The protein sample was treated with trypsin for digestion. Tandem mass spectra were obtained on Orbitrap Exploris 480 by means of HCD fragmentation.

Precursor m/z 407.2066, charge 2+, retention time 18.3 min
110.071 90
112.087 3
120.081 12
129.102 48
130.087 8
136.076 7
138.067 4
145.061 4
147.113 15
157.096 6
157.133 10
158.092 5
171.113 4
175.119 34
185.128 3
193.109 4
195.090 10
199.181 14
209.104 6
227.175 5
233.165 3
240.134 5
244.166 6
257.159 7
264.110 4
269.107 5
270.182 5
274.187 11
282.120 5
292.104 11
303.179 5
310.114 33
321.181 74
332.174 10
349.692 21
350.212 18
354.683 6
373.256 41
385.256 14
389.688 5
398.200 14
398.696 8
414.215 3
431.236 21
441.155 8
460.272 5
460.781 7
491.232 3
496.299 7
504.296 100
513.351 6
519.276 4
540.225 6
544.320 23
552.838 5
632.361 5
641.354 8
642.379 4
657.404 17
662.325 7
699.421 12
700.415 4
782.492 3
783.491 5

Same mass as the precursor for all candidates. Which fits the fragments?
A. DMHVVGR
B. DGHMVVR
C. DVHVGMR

Choice B (DGHMVVR). Matching b and y ions: 2 for A, 10 for B and 2 for C.

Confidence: confident, 99%
Peak identities: y1 175.119; y2 274.187; y3 373.256; y4 504.296; y5 641.354; y5²⁺ 321.181; y6²⁺ 349.692; b3 310.114; b4 441.155; b5 540.225; y1-NH3 158.092; y2-NH3 257.159; b3-H2O 292.104; a2 145.061; a3 282.120; precursor-H2O²⁺ 398.200; precursor-NH3²⁺ 398.696; internal-GH 195.090; internal-HM 269.107; imm. H 110.071; imm. R-NH3 112.087